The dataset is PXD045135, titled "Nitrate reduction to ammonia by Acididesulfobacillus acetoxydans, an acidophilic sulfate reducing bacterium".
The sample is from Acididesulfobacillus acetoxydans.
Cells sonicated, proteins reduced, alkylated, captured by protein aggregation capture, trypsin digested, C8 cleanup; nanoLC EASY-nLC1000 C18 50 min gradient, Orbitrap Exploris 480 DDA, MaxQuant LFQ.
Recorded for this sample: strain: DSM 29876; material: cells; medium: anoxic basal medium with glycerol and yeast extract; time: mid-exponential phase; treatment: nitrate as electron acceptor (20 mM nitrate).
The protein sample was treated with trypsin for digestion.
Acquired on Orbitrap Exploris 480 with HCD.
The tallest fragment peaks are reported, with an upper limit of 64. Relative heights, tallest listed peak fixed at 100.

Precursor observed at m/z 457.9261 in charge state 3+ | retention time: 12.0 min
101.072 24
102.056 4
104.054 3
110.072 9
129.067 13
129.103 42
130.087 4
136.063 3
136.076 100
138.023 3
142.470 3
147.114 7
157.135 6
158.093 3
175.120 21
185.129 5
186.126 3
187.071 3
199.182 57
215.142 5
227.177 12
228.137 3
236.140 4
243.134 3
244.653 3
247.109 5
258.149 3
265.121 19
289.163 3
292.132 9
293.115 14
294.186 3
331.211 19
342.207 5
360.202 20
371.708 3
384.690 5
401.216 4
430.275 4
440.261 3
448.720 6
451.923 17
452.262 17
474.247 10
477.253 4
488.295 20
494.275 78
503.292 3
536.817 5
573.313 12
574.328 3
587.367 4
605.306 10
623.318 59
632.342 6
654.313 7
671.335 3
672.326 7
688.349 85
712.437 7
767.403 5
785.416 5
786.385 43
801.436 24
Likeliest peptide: EGLKEDIVKAGGR
Match confidence: very high, 99%
Elemental formula: C58H102N18O20 | Theoretical neutral mass: 1370.7518 Da | Precursor mass error: +3.4 ppm | Matched intensity: 17% | Backbone bonds with an ion: 8 of 12 | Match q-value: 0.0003 | Protein match: Hydroxylamine reductase (hcp, A0A8S0W699) | Residues the ladder does not order: E1-G2, K4-D6
Fragment annotation:
* 175.12 = y(1)
* 289.16 = y(3)
* 360.20 = y(4)
* 488.30 = y(5)
* 244.65 = y(5)²⁺
* 587.37 = y(6)
* 294.19 = y(6)²⁺
* 536.82 = y(10)²⁺
* 187.07 = b(2)
* 672.33 = b(6)
* 785.42 = b(7)
* 158.09 = y(1)-NH3
* 236.14 = y(5)-NH3²⁺
* 654.31 = b(6)-H2O
* 767.40 = b(7)-H2O
* 384.69 = b(7)-NH3²⁺
* 102.06 = a(1)
* 451.92 = precursor-H2O³⁺
* 452.26 = precursor-H2O³⁺ M+1